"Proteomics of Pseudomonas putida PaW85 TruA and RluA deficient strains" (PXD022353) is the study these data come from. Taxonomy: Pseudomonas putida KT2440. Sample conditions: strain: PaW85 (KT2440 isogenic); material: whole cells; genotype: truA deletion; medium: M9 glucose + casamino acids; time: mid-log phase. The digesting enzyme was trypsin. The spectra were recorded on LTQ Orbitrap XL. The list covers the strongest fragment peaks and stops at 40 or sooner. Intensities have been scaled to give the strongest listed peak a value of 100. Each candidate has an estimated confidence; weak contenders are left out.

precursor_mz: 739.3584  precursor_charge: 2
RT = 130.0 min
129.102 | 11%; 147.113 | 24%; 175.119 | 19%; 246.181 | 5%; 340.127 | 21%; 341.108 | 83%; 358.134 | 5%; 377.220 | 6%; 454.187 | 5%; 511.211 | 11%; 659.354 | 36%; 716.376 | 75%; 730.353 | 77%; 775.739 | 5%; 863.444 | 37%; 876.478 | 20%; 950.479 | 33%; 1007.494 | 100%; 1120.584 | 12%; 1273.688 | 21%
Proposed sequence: QGGDLGSFGPGQMVK (prob. 99%)
Mods: none | Elemental formula: C63H100N18O21S | Explained intensity: 89% | Protein's organism: Pseudomonas putida
Ions assigned:
129.102 | 11% [y1-H2O]; 147.113 | 24% [y1]; 175.119 | 19% [none]; 246.181 | 5% [y2]; 340.127 | 21% [b4-H2O]; 341.108 | 83% [b4-NH3]; 358.134 | 5% [b4]; 377.220 | 6% [y3]; 454.187 | 5% [b5-NH3]; 511.211 | 11% [b6-NH3]; 659.354 | 36% [y6]; 716.376 | 75% [y7]; 730.353 | 77% [precursor-H2O++]; 775.739 | 5% [none]; 863.444 | 37% [y8]; 876.478 | 20% [none]; 950.479 | 33% [y9]; 1007.494 | 100% [y10]; 1120.584 | 12% [y11]; 1273.688 | 21% [none]